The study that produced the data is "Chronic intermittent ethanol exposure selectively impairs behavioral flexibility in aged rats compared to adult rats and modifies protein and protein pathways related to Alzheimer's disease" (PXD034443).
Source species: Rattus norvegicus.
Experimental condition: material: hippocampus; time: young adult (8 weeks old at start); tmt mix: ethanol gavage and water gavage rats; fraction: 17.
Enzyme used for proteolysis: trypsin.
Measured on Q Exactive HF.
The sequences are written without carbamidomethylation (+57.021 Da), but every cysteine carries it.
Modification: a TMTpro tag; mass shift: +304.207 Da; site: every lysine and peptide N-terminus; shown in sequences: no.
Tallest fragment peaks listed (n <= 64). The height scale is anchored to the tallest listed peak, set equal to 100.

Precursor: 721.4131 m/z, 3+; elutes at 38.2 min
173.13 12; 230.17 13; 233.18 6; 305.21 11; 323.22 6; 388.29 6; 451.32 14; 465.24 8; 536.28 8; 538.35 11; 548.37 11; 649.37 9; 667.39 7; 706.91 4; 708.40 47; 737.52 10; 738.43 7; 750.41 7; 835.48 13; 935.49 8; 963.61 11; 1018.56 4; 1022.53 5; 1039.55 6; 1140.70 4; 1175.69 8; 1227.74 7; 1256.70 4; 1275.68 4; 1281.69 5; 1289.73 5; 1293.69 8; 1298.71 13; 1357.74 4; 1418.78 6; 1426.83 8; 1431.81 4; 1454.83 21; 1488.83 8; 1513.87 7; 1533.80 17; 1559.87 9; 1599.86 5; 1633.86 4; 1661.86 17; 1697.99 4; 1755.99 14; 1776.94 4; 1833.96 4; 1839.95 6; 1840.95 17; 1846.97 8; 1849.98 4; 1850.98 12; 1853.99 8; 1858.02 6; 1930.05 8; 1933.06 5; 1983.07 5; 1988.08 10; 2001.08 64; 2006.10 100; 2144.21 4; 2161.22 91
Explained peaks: 451.32 is y1 +K, 708.40 is y3 +PC, 1140.70 is y4 +K, 1227.74 is y5 +S, 706.91 is y7^2+ +GQ, 1513.87 is y8 +T, 1697.99 is y10 +AL, 465.24 is b1 +C, 536.28 is b2 +A, 649.37 is b3 +L, 750.41 is b4 +T, 935.49 is b6 +GQ, 1022.53 is b7 +S, 1454.83 is b8 +K, 1426.83 is a8, 305.21 is cleaved tag
Call: CALTGQSKPCK
Match probability: 0.99
Mods: only the fixed ones | Monoisotopic mass: 2161.2169 Da | Intensity explained: 22% | Bond coverage: 8 of 10 | Species: Rattus norvegicus | Neutral mass: 2161.217 Da